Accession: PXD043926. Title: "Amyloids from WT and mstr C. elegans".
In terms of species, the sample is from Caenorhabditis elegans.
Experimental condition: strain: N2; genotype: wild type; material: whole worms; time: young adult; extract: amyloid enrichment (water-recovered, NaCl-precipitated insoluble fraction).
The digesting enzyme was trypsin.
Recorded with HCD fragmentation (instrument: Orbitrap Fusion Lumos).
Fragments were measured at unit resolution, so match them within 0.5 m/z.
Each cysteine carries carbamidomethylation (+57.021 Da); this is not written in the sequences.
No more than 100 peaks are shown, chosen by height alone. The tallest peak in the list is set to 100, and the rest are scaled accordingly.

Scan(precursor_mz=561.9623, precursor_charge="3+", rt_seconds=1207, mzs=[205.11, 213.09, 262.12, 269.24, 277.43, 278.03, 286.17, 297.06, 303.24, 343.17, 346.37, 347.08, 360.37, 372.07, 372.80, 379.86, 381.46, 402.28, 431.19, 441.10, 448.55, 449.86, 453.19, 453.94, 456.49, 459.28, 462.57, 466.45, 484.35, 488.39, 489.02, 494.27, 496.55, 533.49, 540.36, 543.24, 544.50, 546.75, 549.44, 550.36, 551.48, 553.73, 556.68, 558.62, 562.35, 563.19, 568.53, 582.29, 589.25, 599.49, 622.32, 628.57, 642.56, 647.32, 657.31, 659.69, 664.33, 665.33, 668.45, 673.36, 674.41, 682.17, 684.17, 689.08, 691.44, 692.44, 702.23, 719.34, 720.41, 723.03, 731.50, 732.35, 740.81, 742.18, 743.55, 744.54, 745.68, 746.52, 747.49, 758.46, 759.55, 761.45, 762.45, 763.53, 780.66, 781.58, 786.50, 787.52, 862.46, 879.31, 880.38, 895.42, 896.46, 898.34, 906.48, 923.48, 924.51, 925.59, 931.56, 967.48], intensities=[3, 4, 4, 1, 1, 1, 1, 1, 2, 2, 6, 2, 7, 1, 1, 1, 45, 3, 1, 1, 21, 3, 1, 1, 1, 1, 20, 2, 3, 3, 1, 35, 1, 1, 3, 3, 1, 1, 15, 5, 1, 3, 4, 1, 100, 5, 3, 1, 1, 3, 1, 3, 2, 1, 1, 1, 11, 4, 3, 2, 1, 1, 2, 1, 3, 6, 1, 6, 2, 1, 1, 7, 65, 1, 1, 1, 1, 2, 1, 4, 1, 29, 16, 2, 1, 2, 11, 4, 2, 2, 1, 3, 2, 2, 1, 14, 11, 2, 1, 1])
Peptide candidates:
#1 GFPNRTLHPDFVQR | 0.99
Elemental formula: C76H114N24O20; Precursor mass error: +0.6 ppm; Share of listed intensity explained: 52%; Bonds covered: 8 of 13
Annotated peaks:
303.24	y2
402.28	y3
549.44	y4
664.33	y5
761.45	y6
381.46	y6 2+
449.86	y7 2+
740.81	y12 2+
494.27	y12 3+
205.11	b2
673.36	b6
786.50	b7
923.48	b8
462.57	b8 2+
568.53	b10 2+
550.36	y4 13C
665.33	y5 13C
762.45	y6 13C
787.52	b7 13C
924.51	b8 13C